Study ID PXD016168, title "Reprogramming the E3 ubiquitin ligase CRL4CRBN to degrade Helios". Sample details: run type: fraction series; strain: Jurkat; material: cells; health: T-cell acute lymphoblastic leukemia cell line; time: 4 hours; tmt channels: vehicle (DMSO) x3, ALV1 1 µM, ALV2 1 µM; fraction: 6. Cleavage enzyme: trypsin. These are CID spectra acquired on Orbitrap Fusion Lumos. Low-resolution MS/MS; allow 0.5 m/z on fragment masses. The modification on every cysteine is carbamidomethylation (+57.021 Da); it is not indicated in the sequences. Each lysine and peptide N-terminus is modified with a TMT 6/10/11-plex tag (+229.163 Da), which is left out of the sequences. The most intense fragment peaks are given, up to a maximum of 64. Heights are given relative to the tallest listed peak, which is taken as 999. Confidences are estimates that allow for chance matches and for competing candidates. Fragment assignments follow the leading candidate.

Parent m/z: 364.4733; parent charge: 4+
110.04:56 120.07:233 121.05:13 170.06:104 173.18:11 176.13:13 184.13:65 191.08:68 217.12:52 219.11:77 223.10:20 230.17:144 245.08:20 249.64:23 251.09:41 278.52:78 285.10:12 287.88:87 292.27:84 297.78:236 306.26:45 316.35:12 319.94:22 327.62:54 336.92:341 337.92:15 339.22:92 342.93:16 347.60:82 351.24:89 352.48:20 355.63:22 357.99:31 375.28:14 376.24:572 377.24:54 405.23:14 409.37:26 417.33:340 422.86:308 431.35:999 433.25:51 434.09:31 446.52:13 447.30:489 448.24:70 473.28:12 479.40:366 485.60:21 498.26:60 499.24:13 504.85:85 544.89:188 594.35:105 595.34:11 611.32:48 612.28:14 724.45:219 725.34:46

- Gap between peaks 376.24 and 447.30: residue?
  The interval measures 71.06 and matches alanine (A), residue mass 71.04.

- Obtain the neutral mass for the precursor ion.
  (m/z − 1.00728) × 4 = 1453.864 Da.

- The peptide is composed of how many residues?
  The peptide is 8 residues long.

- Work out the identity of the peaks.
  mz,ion
376.24,y1
447.30,y2
594.35,y3
297.78,y3(2+)
422.86,y5(2+)
479.40,y6(2+)
544.89,y7(2+)
184.13,b1(2+)
498.26,b2
249.64,b2(2+)
611.32,b3
306.26,b3(2+)
724.45,b4
431.35,b5(2+)
287.88,b5(3+)
504.85,b6(2+)
336.92,b6(3+)
339.22,a1
110.04,imm. H
120.07,imm. F
377.24,y1 M+1
448.24,y2 M+1
499.24,b2 M+1
595.34,y3 M+1
612.28,b3 M+1
725.34,b4 M+1

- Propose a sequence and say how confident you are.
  {"HMILHFAK": 0.99}